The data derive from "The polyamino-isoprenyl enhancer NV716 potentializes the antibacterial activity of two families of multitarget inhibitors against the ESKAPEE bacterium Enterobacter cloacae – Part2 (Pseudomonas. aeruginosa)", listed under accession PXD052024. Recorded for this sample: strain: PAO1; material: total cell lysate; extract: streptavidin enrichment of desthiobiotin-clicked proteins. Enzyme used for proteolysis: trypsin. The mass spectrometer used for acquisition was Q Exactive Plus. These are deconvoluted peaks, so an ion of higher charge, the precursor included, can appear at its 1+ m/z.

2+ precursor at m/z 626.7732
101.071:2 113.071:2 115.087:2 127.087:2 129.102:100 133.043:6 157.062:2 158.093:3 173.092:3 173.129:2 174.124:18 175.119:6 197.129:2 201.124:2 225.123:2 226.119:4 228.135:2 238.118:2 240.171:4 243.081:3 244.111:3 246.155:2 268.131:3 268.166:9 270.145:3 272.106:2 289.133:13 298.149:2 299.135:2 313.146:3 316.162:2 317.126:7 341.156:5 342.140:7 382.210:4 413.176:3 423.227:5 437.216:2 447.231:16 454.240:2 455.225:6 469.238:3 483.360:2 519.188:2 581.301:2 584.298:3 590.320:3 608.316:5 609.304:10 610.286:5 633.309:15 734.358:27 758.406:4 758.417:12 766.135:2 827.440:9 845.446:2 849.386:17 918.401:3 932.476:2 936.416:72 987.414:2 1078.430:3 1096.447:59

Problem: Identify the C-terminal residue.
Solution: R (arginine).

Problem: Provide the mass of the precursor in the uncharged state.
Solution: It comes to 1251.532 Da, via (m/z − 1.00728) × 2.

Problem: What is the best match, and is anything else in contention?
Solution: [+57.0215]-VC[+57.0215]SDTWGGSAR (85%)

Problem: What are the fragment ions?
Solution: 129.102 = a1 | 133.043 = imm(C(cam)) | 158.093 = y1-NH3 | 175.119 = y1 | 246.155 = y2 | 289.133 = a2 | 316.162 = y3-NH3 | 317.126 = b2 | 447.231 = y5 | 519.188 = b4 | 633.309 = y6 | 734.358 = y7 | 849.386 = y8 | 918.401 = y9-H2O | 936.416 = y9 | 1078.430 = b10 | 1096.447 = y10

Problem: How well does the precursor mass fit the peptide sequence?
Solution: Compared with the calculated m/z (626.7724), the error amounts to +1.3 ppm.

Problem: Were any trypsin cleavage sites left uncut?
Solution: None were missed.

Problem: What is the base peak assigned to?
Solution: Ion: a1. m/z: 129.102. Corresponds to the first residue (V), charge 1+, minus CO.

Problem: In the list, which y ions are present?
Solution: y1, y2, y5, y6, y7, y8, y9 and y10.